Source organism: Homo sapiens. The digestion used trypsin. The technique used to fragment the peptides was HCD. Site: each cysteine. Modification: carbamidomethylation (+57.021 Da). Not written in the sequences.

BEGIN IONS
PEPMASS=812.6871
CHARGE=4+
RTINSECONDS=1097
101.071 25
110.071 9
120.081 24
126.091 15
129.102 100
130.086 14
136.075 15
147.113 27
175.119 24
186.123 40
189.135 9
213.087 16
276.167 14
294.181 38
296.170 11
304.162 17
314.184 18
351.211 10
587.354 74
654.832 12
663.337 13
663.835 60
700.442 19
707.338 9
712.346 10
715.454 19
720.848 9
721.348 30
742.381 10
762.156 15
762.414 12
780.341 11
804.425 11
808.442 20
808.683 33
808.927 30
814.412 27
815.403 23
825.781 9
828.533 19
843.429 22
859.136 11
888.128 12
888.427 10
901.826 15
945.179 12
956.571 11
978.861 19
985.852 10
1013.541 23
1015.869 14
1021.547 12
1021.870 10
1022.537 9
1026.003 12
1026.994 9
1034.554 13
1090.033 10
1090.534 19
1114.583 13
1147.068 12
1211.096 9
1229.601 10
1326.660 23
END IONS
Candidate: GKQTMQVDEHARPQTTLEQLQKLPPVFK - 90%
Chemical formula: C143H235N41O43S | Error: +0.3 ppm | Protein match: 3-ketoacyl-CoA thiolase, mitochondrial (ACAA2, P42765) | Precursor neutral mass: 3246.719 Da | Order not shown by the fragments: G1-K2, M5-V7, E9-E18, L20-Q21, P24-V26
Fragment assignments: y1-H2O at 129.10; y5 at 587.35; b2 at 186.12; y2 at 294.18; y1 at 147.11; imm(Q) at 101.07; imm(F) at 120.08; precursor-NH3^4+ at 808.44; y6 at 700.44; b19^2+ iso1 at 1090.53; y25^3+ at 978.86; y7 at 828.53; b3 at 314.18; y1-NH3 at 130.09; b27^3+ at 1034.55; y26^3+ at 1021.55; y24^3+ at 945.18; b18^2+ at 1026.00; b3-H2O at 296.17; b19^2+ at 1090.03; b8 at 888.43; y21^3+ at 825.78; imm(H) at 110.07